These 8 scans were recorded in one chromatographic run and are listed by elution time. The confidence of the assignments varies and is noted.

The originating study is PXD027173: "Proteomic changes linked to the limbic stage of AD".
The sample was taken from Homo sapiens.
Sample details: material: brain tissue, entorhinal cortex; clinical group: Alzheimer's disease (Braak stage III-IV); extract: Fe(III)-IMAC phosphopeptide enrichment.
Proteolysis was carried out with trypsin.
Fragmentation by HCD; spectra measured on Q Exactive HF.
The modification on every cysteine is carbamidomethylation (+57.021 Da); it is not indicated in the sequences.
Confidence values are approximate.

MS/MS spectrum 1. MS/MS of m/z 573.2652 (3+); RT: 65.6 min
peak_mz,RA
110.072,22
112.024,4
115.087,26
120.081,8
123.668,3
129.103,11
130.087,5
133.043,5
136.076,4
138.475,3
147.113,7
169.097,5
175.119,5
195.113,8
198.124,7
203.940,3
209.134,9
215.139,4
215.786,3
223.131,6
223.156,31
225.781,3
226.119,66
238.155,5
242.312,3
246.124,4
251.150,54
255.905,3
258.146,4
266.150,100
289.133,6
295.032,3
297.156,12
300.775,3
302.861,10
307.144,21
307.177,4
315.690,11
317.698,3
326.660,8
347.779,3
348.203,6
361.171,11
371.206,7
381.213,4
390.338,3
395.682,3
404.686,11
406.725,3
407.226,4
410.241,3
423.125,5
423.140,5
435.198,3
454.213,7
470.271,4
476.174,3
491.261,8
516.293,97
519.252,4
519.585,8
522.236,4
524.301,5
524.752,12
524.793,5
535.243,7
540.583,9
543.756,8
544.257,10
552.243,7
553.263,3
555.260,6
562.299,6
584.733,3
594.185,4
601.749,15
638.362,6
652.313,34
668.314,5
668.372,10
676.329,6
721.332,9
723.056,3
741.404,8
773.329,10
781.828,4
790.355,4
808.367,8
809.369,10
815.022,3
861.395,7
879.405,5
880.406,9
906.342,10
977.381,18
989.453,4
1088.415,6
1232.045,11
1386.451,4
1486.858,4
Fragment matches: 147.113 -> y1+ +K, 307.144 -> y2+ +C, 454.213 -> y3+ +F, 555.260 -> y4+ +T, 652.313 -> y5+ +P, 326.660 -> y5++, 906.342 -> y7+ +SS(ph), 977.381 -> y8+ +A, 601.749 -> y10++ +PQ, 251.150 -> b2+ +HI, 348.203 -> b3+ +P, 223.131 -> b4++ +P, 516.293 -> b5+ +A, 307.177 -> b6++ +P, 741.404 -> b7+ +Q, 371.206 -> b7++, 406.725 -> b8++ +A, 129.103 -> y1-H2O+, 130.087 -> y1-NH3+, 289.133 -> y2-H2O+, 721.332 -> y6-H3PO4+, 361.171 -> y6-H3PO4++, 808.367 -> y7-H3PO4+, 404.686 -> y7-H3PO4++, 879.405 -> y8-H3PO4+, 1088.415 -> y9-NH3+, 223.156 -> a2+, 169.097 -> PA internal, 195.113 -> PP internal, 198.124 -> PQ-CO internal, 226.119 -> PQ internal, 266.150 -> PPA internal, 297.156 -> APQ internal, 423.125 -> ASS(ph)P internal, 491.261 -> PPAPQ internal, 562.299 -> PPAPQA internal, 110.072 -> Imm-H, 120.081 -> Imm-F, 133.043 -> Imm-C(cam)
Sequence: HIPPAPQASS(ph)PTFCK
Probability: 98%

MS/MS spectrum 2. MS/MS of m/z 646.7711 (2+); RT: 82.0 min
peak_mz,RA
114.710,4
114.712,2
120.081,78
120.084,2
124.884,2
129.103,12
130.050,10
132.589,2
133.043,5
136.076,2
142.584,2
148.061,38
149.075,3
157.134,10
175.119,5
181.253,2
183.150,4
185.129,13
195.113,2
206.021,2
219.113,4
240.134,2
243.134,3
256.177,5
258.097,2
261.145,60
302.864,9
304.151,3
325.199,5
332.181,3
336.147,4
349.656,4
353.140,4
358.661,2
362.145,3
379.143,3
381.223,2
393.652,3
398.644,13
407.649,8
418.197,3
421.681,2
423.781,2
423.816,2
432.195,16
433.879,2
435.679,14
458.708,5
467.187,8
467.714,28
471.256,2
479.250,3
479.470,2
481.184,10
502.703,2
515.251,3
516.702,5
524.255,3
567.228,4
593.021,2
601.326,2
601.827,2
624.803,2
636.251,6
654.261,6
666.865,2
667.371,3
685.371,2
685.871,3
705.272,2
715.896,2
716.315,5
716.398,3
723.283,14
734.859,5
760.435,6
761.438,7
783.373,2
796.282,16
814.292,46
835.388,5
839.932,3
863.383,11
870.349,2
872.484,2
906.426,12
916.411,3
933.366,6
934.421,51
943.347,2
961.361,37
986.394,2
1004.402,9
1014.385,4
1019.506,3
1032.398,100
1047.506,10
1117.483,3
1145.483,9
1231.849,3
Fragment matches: 148.061 -> y1+ +E, 261.145 -> y2+ +L, 332.181 -> y3+ +A, 479.250 -> y4+ +F, 256.177 -> b2+ +RV, 567.228 -> b5+ +S(ph)SG, 654.261 -> b6+ +S, 814.292 -> b7+ +C, 407.649 -> b7++, 961.361 -> b8+ +F, 481.184 -> b8++, 1032.398 -> b9+ +A, 516.702 -> b9++, 1145.483 -> b10+ +L, 130.050 -> y1-H2O+, 243.134 -> y2-H2O+, 325.199 -> b3-H3PO4+, 636.251 -> b6-H2O+, 716.315 -> b7-H3PO4+, 796.282 -> b7-H2O+, 358.661 -> b7-H3PO4++, 398.644 -> b7-H2O++, 863.383 -> b8-H3PO4+, 943.347 -> b8-H2O+, 432.195 -> b8-H3PO4++, 934.421 -> b9-H3PO4+, 1014.385 -> b9-H2O+, 467.714 -> b9-H3PO4++, 1047.506 -> b10-H3PO4+, 524.255 -> b10-H3PO4++, 933.366 -> a8+, 1004.402 -> a9+, 1117.483 -> a10+, 157.134 -> AL-CO internal, 185.129 -> AL internal, 219.113 -> FA internal, 379.143 -> CFA internal, 120.081 -> Imm-F, 133.043 -> Imm-C(cam)
Sequence: RVS(ph)SGSCFALE
Probability: 60%
Runners-up: RVSS(ph)GSCFALE [35%]

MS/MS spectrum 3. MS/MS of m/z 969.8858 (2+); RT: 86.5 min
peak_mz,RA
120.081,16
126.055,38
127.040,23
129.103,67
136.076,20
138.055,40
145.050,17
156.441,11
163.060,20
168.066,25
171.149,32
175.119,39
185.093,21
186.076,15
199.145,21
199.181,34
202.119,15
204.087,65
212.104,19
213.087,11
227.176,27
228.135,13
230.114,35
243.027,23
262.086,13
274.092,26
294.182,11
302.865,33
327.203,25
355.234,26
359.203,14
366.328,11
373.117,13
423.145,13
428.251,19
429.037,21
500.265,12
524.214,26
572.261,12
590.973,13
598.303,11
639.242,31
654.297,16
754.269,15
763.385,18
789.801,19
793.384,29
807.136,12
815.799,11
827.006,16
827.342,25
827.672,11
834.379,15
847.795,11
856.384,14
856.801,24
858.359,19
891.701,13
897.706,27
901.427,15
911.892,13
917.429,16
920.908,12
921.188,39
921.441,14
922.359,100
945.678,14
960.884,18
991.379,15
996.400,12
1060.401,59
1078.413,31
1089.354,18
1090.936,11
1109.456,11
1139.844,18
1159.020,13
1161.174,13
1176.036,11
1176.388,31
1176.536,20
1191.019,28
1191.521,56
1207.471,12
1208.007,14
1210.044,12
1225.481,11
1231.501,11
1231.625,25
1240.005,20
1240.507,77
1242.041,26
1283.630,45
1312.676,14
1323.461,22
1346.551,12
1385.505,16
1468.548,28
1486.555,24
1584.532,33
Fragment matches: 175.119 -> y1+ +R, 524.214 -> y4+ +SM(ox)D, 639.242 -> y5+ +D, 754.269 -> y6+ +D, 922.359 -> y8+ +PA, 1089.354 -> y9+ +S(ph), 1176.388 -> y10+ +S, 1323.461 -> y11+ +F, 1584.532 -> y13+ +TC, 856.801 -> y14++ +Q, 227.176 -> b2+ +LL, 355.234 -> b3+ +Q, 763.385 -> b6+ +TCF, 858.359 -> y8-CH4SO+, 991.379 -> y9-H3PO4+, 1078.413 -> y10-H3PO4+, 1225.481 -> y11-H3PO4+, 1385.505 -> y12-H3PO4+, 1486.555 -> y13-H3PO4+, 847.795 -> y14-H2O++, 598.303 -> b5-H2O+, 199.181 -> a2+, 960.884 -> precursor-H2O++, 120.081 -> Imm-F
Sequence: LLQTCFSS(ph)PADDSM(ox)DR
Probability: 99%

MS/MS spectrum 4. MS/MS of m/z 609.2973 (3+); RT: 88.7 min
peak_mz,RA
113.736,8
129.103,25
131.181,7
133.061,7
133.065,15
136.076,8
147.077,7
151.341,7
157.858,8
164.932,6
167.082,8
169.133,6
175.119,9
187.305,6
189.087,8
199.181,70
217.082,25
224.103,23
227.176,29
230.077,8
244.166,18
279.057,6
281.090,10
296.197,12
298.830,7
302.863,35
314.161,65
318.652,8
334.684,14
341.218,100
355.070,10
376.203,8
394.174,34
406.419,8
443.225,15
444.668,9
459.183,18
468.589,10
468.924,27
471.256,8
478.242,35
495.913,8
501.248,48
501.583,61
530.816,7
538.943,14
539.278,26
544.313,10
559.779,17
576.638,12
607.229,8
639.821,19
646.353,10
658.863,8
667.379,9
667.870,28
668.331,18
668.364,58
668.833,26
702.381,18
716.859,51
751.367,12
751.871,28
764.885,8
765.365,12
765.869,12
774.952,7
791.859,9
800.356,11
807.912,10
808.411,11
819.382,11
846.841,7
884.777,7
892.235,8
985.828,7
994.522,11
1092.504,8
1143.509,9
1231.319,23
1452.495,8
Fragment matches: 244.166 -> y2+ +PK, 341.218 -> y3+ +P, 668.364 -> y6+ +PTE, 334.684 -> y6++, 639.821 -> y11++, 668.331 -> y12++ +G, 716.859 -> y13++ +P, 478.242 -> y13+++, 800.356 -> y14++ +S(ph), 227.176 -> b2+ +LL, 394.174 -> b3+ +S(ph), 791.859 -> b14++, 129.103 -> y1-H2O+, 376.203 -> y7-H3PO4++, 667.870 -> y13-H3PO4++, 751.367 -> y14-H3PO4++, 807.912 -> y15-H3PO4++, 296.197 -> b3-H3PO4+, 199.181 -> a2+, 576.638 -> precursor-H3PO4+++, 471.256 -> PGTSK internal, 668.833 -> y12++ iso1, 808.411 -> y15-H3PO4++ iso1
Sequence: LLS(ph)PGTSKIT(ph)PTEPPK
Probability: 85%
Runners-up: LLS(ph)PGTS(ph)KITPTEPPK [5%]; LLS(ph)PGT(ph)SKITPTEPPK [5%]

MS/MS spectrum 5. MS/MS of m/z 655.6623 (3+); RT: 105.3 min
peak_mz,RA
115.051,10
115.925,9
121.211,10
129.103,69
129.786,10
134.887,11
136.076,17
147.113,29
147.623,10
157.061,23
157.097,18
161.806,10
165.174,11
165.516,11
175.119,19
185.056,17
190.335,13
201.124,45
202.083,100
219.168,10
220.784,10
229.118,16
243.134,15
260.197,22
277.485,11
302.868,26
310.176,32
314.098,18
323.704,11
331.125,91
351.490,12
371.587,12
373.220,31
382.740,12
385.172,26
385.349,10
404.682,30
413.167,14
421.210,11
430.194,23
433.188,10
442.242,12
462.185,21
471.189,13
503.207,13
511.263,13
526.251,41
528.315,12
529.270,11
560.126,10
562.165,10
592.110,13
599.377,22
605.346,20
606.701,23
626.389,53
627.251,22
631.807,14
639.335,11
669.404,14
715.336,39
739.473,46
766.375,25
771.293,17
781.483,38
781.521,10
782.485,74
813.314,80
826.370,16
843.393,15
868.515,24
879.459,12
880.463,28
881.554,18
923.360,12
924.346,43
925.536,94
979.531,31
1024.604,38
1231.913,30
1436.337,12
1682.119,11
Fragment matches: 175.119 -> y1+ +R, 373.220 -> y3+ +PT, 627.251 -> y5+ +SS(ph), 813.314 -> y7+ +GE, 471.189 -> y8++ +Q, 626.389 -> b6+, 739.473 -> b7+ +L, 868.515 -> b8+ +E, 925.536 -> b9+ +G, 1024.604 -> b10+ +V, 605.346 -> b12++ +QG, 442.242 -> y4-H3PO4+, 529.270 -> y5-H3PO4+, 715.336 -> y7-H3PO4+, 843.393 -> y8-H3PO4+, 923.360 -> y8-H2O+, 924.346 -> y8-NH3+, 462.185 -> y8-H2O++
Sequence: KGVDLLLEGVQGESS(ph)PTR
Probability: 90%
Runners-up: KGVDLLLEGVQGES(ph)SPTR [5%]

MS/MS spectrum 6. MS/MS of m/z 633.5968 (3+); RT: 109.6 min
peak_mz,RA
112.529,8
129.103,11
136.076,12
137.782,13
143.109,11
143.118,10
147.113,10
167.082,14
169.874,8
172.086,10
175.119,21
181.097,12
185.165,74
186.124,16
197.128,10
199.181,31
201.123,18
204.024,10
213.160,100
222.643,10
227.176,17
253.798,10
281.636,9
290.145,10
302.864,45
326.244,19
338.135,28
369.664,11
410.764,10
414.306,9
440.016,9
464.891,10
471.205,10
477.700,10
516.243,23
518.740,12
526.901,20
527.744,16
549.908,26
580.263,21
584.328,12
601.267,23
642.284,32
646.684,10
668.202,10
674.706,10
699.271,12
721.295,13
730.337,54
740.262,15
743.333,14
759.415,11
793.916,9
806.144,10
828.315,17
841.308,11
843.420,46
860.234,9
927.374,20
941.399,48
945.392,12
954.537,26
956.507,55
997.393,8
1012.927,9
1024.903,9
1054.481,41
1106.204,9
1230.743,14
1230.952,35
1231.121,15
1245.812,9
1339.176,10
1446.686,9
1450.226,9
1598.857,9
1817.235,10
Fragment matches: 175.119 -> y1+ +R, 290.145 -> y2+ +D, 516.243 -> y4+ +PE, 740.262 -> y6+ +GS(ph), 841.308 -> y7+ +T, 477.700 -> y8++ +L, 945.392 -> b8+, 642.284 -> y6-H3PO4+, 743.333 -> y7-H3PO4+, 338.135 -> b3-H2O+, 580.263 -> b5-H2O+, 927.374 -> b8-H2O+
Sequence: EPELEMESLTGS(ph)PEDR
Probability: 90%

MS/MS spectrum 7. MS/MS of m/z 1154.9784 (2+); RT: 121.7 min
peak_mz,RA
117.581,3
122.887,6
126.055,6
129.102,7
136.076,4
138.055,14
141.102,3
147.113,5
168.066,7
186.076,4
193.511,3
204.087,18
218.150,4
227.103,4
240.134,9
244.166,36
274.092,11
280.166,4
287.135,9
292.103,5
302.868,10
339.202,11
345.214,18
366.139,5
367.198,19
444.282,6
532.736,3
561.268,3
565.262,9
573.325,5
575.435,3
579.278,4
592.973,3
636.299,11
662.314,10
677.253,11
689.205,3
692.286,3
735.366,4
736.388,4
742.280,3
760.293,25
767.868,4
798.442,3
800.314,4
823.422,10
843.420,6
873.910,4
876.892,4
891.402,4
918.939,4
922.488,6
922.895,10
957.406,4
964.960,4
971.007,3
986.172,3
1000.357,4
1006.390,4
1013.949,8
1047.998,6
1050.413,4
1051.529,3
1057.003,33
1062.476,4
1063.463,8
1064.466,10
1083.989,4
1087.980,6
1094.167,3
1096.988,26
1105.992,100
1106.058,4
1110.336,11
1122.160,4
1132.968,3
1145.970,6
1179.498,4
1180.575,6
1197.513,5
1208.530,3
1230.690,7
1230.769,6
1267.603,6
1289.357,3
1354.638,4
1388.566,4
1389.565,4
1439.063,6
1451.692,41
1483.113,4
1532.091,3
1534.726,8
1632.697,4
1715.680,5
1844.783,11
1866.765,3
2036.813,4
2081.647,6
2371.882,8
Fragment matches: 147.113 -> y1+ +K, 244.166 -> y2+ +P, 345.214 -> y3+ +T, 444.282 -> y4+ +V, 573.325 -> y5+ +E, 736.388 -> y6+ +Y, 823.422 -> y7+ +S, 922.488 -> y8+ +V, 1051.529 -> y9+ +E, 1180.575 -> y10+ +E, 1267.603 -> y11+ +S, 1354.638 -> y12+ +S, 1451.692 -> y13+ +P, 1632.697 -> y14+ +T(ph), 1844.783 -> y16+ +PD, 922.895 -> y16++, 1006.390 -> y17++ +S(ph), 677.253 -> b6+, 129.102 -> y1-H2O+, 1534.726 -> y14-H3PO4+, 767.868 -> y14-H3PO4++, 873.910 -> y16-H3PO4++, 957.406 -> y17-H3PO4++, 1013.949 -> y18-H3PO4++, 1062.476 -> y19-H3PO4++, 280.166 -> b3-H2O+, 367.198 -> b4-H3PO4+, 579.278 -> b6-H3PO4+, 760.293 -> b7-H3PO4+, 1388.566 -> b13-H3PO4+, 1866.765 -> b17-H3PO4+, 1105.992 -> precursor-H3PO4++, 1145.970 -> precursor-H2O++, 136.076 -> Imm-Y, 1389.565 -> b13-H3PO4+ iso1
Sequence: SPLS(ph)PDT(ph)PSSEEVSYEVTPK
Probability: 99%

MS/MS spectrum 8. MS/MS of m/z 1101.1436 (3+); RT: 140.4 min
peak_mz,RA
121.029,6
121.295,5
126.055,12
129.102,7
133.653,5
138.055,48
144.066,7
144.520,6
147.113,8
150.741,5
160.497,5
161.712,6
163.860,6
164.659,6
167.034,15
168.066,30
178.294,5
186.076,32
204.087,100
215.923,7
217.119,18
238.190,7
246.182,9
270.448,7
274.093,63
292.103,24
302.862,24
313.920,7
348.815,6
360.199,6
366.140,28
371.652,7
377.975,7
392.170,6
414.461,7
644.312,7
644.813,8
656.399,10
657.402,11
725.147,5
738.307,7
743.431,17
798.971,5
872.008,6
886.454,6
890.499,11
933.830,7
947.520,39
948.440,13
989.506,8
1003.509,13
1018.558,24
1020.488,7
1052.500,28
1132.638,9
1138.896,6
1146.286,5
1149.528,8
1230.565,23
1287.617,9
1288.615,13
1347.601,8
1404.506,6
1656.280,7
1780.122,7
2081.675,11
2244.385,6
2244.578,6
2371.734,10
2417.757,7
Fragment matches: 147.113 -> y1+ +K, 246.182 -> y2+ +V, 656.399 -> y6+, 743.431 -> y7+ +S, 890.499 -> y8+ +F, 947.520 -> y9+ +G, 1018.558 -> y10+ +A, 738.307 -> b8+, 948.440 -> b10+ +PL, 129.102 -> y1-H2O+
Sequence: NAPPGGDEPLAETES(ph)ES(ph)EAELAGFSPVVDVK
Probability: 45%
Runners-up: NAPPGGDEPLAET(ph)ESES(ph)EAELAGFSPVVDVK [25%]; NAPPGGDEPLAET(ph)ES(ph)ESEAELAGFSPVVDVK [20%]